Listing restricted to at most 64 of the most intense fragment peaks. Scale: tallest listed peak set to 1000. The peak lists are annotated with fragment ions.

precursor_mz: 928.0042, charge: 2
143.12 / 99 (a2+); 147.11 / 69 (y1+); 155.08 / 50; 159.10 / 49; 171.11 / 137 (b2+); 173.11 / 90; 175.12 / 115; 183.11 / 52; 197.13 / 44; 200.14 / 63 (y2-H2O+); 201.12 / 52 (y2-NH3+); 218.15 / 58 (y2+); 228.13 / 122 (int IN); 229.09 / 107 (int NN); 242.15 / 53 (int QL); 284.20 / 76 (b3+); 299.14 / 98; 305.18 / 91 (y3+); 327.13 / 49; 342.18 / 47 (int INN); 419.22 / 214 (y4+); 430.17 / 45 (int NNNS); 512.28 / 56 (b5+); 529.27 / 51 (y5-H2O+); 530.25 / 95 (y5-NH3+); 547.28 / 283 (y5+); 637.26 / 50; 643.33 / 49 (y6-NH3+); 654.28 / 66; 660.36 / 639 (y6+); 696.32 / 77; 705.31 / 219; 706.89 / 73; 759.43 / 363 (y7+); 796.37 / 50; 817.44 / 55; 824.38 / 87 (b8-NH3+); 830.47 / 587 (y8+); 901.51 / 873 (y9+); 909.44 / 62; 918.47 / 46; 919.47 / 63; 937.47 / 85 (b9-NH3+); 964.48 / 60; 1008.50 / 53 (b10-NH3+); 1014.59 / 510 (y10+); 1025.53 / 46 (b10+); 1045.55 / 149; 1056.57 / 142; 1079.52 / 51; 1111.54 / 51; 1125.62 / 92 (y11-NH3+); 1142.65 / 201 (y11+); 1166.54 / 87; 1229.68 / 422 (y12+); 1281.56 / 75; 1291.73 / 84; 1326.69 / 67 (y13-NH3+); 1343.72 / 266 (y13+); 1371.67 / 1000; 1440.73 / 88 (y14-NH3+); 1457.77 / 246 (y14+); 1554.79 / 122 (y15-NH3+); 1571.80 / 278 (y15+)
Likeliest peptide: AVINNNSQLAAVLQNSAK (confidence 99%)
Molecular formula: C78H135N25O27
Share of listed intensity explained: 69%
Backbone bonds with an ion: 16 of 17
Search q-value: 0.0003
Precursor neutral mass: 1853.994 Da

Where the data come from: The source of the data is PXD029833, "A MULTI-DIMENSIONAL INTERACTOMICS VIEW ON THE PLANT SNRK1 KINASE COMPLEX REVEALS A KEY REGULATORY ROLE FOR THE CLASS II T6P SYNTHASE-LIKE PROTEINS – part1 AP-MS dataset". Organism: Arabidopsis thaliana. Enzymatic digestion was performed using trypsin.